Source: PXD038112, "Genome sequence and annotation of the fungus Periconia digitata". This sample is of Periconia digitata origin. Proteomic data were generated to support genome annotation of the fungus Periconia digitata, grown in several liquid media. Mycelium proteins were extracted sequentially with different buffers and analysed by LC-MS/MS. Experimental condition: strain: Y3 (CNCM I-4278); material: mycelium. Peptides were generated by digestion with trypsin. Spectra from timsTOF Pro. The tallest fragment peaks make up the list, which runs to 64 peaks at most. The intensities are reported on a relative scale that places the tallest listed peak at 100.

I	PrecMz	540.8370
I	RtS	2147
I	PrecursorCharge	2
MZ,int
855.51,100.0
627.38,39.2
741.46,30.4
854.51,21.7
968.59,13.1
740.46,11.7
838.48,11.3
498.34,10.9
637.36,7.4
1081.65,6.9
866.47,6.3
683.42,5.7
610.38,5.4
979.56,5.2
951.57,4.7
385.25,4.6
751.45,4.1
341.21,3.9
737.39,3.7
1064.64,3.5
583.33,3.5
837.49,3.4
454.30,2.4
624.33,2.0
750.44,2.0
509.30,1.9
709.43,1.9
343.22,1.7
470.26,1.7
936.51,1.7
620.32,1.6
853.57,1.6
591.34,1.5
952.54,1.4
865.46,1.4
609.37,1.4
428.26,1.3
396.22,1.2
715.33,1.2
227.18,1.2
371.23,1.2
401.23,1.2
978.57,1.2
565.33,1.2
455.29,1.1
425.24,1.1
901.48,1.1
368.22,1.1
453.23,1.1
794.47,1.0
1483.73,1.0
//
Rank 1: LLNIEIPLR
ID confidence: 99%
Chemical formula: C50H89N13O13
Explained intensity: 29%
Taxon: Periconia digitata
Fragment ions:
- y3, 385.25
- y4, 498.34
- y5, 627.38
- y6, 740.46
- y7, 854.51
- b3, 341.21
- b4, 454.30
- y3-NH3, 368.22
- y5-H2O, 609.37
- b5-H2O, 565.33
- internal-LNIE, 470.26